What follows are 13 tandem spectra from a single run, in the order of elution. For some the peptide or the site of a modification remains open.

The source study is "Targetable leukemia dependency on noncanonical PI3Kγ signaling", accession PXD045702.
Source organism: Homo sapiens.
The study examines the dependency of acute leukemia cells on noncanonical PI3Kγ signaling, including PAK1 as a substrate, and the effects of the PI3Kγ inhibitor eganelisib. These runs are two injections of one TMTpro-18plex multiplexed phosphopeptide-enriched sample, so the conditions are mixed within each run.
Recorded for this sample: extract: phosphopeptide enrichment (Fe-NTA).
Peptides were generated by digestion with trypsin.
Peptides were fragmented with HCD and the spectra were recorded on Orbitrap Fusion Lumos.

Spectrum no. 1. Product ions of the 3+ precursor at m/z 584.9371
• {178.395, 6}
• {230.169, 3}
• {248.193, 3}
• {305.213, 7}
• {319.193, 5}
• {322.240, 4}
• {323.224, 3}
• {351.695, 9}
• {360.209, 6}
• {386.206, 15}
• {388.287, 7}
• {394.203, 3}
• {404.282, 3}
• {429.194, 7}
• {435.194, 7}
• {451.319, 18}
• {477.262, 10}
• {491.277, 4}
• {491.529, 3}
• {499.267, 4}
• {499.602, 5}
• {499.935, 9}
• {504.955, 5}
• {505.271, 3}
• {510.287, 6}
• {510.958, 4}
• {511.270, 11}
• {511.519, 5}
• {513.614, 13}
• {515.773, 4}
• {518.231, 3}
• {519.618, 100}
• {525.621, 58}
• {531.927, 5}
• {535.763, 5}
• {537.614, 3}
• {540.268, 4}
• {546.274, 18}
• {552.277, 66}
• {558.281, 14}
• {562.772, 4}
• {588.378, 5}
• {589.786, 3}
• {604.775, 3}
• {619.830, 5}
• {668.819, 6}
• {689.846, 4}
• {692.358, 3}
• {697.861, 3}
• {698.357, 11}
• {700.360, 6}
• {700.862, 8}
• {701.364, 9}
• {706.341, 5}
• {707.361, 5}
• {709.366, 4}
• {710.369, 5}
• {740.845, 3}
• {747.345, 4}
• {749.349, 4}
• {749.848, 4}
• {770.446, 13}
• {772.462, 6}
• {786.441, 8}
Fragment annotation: none made
Interpretation: unidentified
Neutral mass: 1751.789 Da

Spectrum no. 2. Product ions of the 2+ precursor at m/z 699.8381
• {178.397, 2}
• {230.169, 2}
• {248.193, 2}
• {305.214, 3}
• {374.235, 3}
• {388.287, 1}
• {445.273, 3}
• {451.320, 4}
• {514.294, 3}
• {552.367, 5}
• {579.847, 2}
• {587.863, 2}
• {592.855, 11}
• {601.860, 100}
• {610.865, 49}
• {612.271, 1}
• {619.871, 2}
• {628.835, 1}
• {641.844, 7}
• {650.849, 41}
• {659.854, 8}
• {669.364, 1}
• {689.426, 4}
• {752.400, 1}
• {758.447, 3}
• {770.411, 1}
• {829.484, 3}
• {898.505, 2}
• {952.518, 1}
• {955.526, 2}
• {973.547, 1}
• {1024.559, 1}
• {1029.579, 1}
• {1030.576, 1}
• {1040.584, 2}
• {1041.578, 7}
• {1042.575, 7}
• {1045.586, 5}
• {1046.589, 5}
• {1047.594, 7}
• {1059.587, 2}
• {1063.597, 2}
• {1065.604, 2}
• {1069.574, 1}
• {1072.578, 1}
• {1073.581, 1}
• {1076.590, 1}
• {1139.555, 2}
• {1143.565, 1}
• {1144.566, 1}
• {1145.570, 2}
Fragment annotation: none made
Interpretation: unassigned
Neutral mass: 1397.662 Da

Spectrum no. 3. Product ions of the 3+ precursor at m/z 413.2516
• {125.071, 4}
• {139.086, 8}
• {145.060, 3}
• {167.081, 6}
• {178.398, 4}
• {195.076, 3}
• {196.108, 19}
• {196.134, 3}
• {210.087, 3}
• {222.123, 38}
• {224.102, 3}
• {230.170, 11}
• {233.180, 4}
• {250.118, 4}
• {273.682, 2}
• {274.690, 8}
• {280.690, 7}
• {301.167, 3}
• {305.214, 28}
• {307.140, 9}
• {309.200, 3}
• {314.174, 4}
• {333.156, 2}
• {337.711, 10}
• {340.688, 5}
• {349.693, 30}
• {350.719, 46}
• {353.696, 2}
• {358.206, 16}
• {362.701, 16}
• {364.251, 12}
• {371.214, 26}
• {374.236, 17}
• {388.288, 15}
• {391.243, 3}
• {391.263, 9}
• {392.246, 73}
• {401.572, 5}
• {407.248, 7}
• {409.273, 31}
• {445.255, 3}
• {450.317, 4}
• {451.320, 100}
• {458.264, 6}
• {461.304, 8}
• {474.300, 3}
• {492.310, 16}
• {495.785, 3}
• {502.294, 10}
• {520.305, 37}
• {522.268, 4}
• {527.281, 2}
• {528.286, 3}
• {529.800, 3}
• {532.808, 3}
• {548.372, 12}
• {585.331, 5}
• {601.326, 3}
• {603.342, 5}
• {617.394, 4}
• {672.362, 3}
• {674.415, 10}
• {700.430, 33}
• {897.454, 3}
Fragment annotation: y_1 (451.320), b_1 (392.246), intact tag (305.214), y_2 (548.372), a_1 (364.251), y_2^2+ (274.690), precursor-H2O^3+ (407.248), b_4-H2O (585.331), b_4 (603.342), y_3-H2O (617.394), y_3-H2O^2+ (309.200), b_5-H2O (672.362)
Interpretation: [+304.2071]-SGGPSPK[+304.2071]
Confidence: 40%
Other candidates: something else, probability 60%
Neutral mass: 1236.733 Da

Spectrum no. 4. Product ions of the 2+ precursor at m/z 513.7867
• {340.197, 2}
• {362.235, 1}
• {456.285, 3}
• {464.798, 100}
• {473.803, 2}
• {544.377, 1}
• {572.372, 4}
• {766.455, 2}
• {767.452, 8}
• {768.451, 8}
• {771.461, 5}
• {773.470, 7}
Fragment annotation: none made
Interpretation: [+304.2071]-AAFSGGGR
Confidence: 60%
Other candidates: something else, probability 40%
Neutral mass: 1025.559 Da

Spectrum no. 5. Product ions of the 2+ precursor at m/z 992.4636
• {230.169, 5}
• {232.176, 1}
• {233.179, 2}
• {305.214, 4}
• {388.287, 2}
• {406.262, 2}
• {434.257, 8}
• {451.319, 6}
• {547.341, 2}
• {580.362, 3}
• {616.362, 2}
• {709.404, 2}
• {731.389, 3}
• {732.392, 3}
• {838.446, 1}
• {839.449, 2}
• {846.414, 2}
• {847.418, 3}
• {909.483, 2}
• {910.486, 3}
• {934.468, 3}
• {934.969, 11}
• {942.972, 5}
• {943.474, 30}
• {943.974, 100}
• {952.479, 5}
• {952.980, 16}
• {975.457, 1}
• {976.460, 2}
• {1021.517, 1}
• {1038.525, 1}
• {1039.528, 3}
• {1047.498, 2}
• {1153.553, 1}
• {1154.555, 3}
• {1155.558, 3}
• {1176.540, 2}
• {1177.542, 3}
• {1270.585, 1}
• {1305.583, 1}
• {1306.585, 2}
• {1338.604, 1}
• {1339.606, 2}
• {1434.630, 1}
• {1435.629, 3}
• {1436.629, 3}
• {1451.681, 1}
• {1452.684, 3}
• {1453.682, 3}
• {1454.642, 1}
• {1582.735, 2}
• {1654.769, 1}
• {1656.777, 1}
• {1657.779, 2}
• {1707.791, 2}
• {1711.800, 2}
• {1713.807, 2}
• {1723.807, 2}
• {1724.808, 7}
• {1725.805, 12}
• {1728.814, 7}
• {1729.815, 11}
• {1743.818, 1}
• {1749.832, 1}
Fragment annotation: none made
Interpretation: no peptide assigned
Neutral mass: 1982.913 Da

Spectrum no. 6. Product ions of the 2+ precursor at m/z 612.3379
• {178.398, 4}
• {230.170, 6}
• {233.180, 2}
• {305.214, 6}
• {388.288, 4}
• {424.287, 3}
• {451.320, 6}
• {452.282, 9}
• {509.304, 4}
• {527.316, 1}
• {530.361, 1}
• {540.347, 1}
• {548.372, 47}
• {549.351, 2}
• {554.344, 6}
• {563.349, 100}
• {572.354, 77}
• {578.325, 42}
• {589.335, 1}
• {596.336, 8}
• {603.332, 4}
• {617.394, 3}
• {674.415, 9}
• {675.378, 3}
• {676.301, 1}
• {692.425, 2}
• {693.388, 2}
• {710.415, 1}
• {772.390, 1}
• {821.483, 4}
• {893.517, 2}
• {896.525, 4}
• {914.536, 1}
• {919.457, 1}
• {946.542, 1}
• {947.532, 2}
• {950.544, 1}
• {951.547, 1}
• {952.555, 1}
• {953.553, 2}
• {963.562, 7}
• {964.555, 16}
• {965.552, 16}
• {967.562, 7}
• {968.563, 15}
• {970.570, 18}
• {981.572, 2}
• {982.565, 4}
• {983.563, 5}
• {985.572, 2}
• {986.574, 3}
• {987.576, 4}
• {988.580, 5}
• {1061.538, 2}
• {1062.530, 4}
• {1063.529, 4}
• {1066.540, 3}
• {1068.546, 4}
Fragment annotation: none made
Interpretation: no peptide assigned
Neutral mass: 1222.661 Da

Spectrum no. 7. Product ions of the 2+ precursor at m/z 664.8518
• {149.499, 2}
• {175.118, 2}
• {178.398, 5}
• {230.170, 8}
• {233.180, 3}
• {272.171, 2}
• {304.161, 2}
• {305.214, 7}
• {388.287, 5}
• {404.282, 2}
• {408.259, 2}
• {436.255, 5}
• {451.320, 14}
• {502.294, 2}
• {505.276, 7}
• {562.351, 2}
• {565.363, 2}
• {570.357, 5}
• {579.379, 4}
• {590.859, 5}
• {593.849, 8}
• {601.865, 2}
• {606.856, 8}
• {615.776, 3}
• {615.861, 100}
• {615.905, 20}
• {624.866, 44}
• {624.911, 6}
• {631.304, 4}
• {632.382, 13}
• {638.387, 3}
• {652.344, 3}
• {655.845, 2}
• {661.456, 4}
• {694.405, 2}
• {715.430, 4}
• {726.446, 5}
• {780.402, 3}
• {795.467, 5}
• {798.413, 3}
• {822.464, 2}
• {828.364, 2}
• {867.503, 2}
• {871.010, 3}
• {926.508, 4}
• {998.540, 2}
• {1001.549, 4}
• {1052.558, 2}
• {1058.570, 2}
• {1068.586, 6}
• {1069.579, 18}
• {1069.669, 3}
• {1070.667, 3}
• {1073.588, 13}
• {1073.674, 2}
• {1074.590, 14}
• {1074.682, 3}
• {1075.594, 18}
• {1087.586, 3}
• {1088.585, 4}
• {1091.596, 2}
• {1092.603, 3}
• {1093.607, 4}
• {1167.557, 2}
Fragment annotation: intact tag (305.214), b_2-H2O (505.276), b_1 (436.255), b_4 (798.413), b_4-H2O (780.402), b_3-H2O (652.344), y_1 (175.118), a_1 (408.259), precursor-H2O^2+ (655.845)
Interpretation: [+304.2071]-MSFQEVQR
Confidence: 40%
Other candidates: something else, probability 60%
Neutral mass: 1327.689 Da

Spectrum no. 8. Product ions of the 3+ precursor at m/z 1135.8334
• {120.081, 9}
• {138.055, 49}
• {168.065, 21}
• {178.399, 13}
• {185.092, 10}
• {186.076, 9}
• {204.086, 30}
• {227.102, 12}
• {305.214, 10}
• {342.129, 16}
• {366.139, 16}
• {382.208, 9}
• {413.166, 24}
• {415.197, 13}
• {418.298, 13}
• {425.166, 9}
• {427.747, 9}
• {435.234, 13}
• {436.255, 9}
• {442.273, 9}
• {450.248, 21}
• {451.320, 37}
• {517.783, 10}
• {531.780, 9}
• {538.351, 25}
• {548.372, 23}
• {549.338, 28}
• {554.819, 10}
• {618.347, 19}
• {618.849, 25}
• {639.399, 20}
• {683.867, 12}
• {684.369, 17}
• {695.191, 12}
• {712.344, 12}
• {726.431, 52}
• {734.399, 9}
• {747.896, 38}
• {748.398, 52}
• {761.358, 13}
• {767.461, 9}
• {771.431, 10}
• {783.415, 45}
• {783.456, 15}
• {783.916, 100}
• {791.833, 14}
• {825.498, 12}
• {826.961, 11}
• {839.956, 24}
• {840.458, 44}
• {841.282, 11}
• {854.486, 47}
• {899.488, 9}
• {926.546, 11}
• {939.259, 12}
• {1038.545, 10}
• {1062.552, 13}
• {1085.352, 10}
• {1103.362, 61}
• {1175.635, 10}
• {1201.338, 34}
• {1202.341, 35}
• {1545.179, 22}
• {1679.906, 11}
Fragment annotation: none made
Interpretation: no confident match
Neutral mass: 3404.478 Da

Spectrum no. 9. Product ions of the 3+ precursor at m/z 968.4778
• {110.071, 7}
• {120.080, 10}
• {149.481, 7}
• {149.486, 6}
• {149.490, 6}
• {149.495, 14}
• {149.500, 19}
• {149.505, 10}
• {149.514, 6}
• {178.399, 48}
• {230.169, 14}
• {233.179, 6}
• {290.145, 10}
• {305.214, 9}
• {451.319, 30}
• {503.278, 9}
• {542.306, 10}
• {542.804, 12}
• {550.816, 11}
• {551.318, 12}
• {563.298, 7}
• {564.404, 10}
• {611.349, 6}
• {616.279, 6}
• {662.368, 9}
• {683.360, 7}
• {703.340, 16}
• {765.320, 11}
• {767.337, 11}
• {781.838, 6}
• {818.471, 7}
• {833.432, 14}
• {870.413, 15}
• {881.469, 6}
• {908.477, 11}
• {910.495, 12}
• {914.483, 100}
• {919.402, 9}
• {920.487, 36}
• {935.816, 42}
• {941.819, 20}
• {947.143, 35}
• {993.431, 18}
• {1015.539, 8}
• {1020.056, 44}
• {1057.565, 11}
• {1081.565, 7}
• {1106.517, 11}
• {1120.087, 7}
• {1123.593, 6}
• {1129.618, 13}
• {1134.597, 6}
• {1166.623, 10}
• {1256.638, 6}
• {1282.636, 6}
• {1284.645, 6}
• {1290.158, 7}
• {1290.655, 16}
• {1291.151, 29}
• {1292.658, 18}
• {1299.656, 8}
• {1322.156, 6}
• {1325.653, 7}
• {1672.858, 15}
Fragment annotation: none made
Interpretation: unknown
Neutral mass: 2902.412 Da

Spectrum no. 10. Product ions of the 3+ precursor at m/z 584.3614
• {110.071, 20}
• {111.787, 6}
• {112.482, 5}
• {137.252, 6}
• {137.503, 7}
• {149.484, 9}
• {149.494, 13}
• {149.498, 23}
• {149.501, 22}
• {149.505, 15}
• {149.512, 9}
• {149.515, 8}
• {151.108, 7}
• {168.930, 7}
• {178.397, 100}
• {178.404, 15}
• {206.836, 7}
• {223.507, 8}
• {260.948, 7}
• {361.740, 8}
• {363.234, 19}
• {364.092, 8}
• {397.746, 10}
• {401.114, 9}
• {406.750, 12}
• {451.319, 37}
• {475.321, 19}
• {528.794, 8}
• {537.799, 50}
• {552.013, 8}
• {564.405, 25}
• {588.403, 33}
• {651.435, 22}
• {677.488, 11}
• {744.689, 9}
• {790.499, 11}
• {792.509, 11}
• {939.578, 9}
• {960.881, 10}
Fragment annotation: b_7^2+ (537.799), y_1 (451.319), b_3 (588.403), y_2 (564.405), imm. H (110.071), b_2 (475.321), b_4^2+ (363.234), b_5^2+ (406.750), y_4 (792.509), y_3 (677.488), b_5-H2O^2+ (397.746), y_5 (939.578), b_7-H2O^2+ (528.794)
Interpretation: [+304.2071]-GLLHSFDLLK[+304.2071]
Confidence: 99%
PTMs: a TMTpro tag on the N-terminus and a TMTpro tag on K10
Calculated monoisotopic mass: 1750.0638 Da
Neutral mass: 1750.062 Da

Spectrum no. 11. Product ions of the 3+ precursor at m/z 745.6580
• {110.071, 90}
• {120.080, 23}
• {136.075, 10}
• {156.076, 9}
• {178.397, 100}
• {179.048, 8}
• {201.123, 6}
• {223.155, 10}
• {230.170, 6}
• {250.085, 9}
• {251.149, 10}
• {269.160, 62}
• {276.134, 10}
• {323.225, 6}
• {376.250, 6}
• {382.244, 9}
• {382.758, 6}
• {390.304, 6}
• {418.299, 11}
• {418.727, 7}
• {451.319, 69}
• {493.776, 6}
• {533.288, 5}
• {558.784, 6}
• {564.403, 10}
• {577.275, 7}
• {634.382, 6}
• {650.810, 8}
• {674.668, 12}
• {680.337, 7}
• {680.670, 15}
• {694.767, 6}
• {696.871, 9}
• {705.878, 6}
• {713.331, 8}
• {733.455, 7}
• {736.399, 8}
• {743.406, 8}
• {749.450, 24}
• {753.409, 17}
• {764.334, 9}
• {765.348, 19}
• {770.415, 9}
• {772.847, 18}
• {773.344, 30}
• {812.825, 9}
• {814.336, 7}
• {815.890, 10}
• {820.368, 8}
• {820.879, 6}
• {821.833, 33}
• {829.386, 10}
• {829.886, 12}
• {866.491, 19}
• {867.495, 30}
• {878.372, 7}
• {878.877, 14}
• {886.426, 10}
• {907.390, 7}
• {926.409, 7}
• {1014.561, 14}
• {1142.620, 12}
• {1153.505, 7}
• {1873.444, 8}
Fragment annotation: none made
Interpretation: no confident match
Neutral mass: 2233.952 Da

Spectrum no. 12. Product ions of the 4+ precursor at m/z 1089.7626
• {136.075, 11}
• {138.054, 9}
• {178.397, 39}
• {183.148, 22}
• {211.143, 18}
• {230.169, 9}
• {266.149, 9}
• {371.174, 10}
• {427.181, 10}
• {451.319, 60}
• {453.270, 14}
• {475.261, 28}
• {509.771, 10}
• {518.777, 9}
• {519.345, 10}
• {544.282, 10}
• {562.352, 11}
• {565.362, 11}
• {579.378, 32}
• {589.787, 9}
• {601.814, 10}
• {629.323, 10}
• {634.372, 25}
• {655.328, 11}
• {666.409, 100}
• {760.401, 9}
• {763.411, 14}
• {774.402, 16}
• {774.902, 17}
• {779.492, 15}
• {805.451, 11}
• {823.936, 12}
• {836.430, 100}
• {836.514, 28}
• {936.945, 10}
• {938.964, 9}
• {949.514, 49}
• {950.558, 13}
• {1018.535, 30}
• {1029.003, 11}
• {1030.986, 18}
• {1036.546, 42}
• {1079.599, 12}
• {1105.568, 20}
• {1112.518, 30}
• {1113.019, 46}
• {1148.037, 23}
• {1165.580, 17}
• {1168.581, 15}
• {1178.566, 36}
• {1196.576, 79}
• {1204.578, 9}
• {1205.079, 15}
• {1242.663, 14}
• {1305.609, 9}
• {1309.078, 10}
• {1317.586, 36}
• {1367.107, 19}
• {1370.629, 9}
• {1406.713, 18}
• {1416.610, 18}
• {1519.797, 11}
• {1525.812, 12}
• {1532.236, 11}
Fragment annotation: none made
Interpretation: no peptide assigned
Neutral mass: 4355.021 Da

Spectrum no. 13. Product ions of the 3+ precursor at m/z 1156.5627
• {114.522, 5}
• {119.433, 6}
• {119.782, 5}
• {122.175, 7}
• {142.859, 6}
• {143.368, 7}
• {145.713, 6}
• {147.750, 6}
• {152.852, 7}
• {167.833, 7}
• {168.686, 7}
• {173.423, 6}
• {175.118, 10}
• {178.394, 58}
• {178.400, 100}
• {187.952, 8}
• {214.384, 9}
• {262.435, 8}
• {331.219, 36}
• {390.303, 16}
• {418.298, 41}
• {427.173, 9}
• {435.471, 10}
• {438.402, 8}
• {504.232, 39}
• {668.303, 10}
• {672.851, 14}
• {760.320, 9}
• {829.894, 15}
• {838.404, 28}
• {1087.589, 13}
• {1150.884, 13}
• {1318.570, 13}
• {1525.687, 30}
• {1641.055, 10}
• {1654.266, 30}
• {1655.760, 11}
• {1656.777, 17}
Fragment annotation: b_1 (418.298), y_8^2+ (504.232), y_2 (331.219), y_26^2+ (1525.687), y_15^2+ (838.404), a_1 (390.303), y_15-NH3^2+ (829.894), precursor-NH3^3+ (1150.884), b_7 (1087.589), y_12-NH3 (1318.570), y_12^2+ (668.303), y_1 (175.118), y_6-NH3 (760.320)
Interpretation: [+304.2071]-LPESENLQEFWDNLIGGVDMVTDDDRR
Confidence: 90%
PTMs: a TMTpro tag on the N-terminus
Calculated monoisotopic mass: 3466.6636 Da
Neutral mass: 3466.666 Da